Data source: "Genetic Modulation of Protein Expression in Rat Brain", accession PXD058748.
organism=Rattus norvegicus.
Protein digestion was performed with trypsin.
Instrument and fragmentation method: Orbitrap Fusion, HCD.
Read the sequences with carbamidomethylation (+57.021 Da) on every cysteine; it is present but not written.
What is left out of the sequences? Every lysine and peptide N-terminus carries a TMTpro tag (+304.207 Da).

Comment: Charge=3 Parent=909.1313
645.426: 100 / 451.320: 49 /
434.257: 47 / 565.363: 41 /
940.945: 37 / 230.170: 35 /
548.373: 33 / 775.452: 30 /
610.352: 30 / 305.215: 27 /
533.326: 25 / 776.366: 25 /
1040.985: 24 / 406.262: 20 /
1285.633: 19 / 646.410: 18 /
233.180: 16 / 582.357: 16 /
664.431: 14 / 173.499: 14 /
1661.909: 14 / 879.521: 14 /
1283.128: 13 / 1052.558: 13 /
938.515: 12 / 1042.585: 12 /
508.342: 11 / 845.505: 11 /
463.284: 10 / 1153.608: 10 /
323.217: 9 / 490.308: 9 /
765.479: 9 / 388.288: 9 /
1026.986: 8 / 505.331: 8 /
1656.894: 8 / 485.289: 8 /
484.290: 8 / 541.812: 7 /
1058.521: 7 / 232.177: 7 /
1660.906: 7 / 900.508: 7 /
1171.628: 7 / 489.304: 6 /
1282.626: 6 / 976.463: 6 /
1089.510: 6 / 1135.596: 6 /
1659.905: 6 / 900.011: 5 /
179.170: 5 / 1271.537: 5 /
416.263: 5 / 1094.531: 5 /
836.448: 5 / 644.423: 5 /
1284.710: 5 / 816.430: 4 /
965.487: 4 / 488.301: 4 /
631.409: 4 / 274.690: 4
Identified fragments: 274.69 (y2++) | 305.22 (cleaved tag) | 323.22 (y3++) | 406.26 (b1) | 451.32 (y1) | 463.28 (b2) | 548.37 (y2) | 582.36 (a3) | 610.35 (b3) | 645.43 (y3) | 776.37 (b11++) | 816.43 (y12++) | 836.45 (b5) | 845.51 (y5) | 940.95 (b14++) | 965.49 (b6) | 976.46 (b15++) | 1040.99 (b16++) | 1058.52 (y16++) | 1089.51 (b17++) | 1094.53 (b7)
Best match: TGFPEEEGREDLTDAEPPK (99%)
Mods: only the fixed ones | Theoretical neutral mass: 2724.3739 Da | Error: -0.7 ppm | Explained intensity: 45% | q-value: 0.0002 | Residues whose order the peaks leave open: P4-E5, G8-D11, L12-D14
Likely interfering peptide: EVLEYNTVGGK (2+), giving 508.34 (y2) | 533.33 (b2) | 565.36 (y3) | 646.41 (b3) | 664.43 (y4) | 765.48 (y5) | 775.45 (b4) | 879.52 (y6) | 938.52 (b5) | 1042.59 (y7) | 1052.56 (b6) | 1153.61 (b7) | 1171.63 (y8) | 1284.71 (y9)